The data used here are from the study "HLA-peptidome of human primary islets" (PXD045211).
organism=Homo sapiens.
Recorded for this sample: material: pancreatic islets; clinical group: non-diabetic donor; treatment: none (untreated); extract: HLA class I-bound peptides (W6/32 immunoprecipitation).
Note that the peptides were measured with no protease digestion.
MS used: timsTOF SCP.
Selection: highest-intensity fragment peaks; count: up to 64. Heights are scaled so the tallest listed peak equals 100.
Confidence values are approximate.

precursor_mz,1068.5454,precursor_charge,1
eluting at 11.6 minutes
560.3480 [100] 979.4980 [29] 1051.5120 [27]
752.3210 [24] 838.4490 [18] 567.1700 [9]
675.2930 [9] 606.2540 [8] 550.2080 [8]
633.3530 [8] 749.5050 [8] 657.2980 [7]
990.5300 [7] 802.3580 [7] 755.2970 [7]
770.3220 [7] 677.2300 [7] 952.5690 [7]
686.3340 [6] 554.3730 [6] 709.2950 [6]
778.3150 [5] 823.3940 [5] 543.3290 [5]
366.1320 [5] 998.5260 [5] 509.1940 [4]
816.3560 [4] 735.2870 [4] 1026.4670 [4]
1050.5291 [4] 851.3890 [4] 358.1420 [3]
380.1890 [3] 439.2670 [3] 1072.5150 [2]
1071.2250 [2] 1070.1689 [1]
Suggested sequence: TEYDSRVKA (99%)
Modifications: none
Theoretical neutral mass: 1067.5247 Da
Matched intensity: 61%
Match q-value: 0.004
Source protein: 26S proteasome regulatory subunit 6A (PSMC3, P17980)
Protein's organism: Homo sapiens
Precursor neutral mass: 1067.538 Da
Residues whose order the peaks leave open: T1-E2, Y3-D4, S5-R6
Fragment assignments: 366.13 = int(YDS), 509.19 = b4, 543.33 = y5-NH3, 560.35 = y5, 735.29 = b6-NH3, 752.32 = b6, 823.39 = a7, 838.45 = y7, 851.39 = b7, 979.50 = b8, 1050.53 = prec-H2O, 1051.51 = prec-NH3